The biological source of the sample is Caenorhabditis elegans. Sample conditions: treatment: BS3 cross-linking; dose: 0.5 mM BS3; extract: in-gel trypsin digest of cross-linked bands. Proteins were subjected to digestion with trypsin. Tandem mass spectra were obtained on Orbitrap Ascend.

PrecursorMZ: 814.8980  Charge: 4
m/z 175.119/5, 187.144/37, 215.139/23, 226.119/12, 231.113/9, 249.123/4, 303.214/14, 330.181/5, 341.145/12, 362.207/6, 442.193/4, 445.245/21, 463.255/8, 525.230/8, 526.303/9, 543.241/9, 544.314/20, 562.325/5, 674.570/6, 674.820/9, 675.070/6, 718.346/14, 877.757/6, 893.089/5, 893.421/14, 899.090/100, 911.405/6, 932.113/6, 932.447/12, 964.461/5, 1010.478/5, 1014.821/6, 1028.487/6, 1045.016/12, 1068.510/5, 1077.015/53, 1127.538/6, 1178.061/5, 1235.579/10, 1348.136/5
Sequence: TIFTVPQDTTPGATSNDLHHLVSVM(+15.99)C(+57.02)DKR
Confidence: near certain, 99%
Could also be: none
PTMs: oxidation on M25 and carbamidomethylation on C26
Formula: C138H222N40O47S2
Calculated mass: 3255.5652 Da
Backbone bonds with an ion: 14 of 28
Protein: Condensin complex subunit 1 (dpy-28, Q9U2M1)
Position in protein: 1085-1113
Organism: Caenorhabditis elegans
Peak annotations: 899.090 y24+++; 1077.015 y19++; 187.144 a2; 215.139 b2; 445.245 b4-H2O; 544.314 b5-H2O; 303.214 y2; 718.346 y19+++; 226.119 PQ internal; 1045.016 y19-CH4SO++; 341.145 PQD internal; 932.447 y25+++ iso1; 1235.579 y22++; 543.241 PQDTT internal; 231.113 FT-H2O internal; 463.255 b4; 932.113 y25+++; 362.207 b3; 1014.821 y27+++; 1028.487 y18++; 1127.538 y20++; 911.405 y7; 964.461 y16++; 1010.478 y8; 1178.061 y21++; 175.119 y1; 1068.510 y19-NH3++; 562.325 b5; 1348.136 y24++; 249.123 FT internal; 442.193 PQDT internal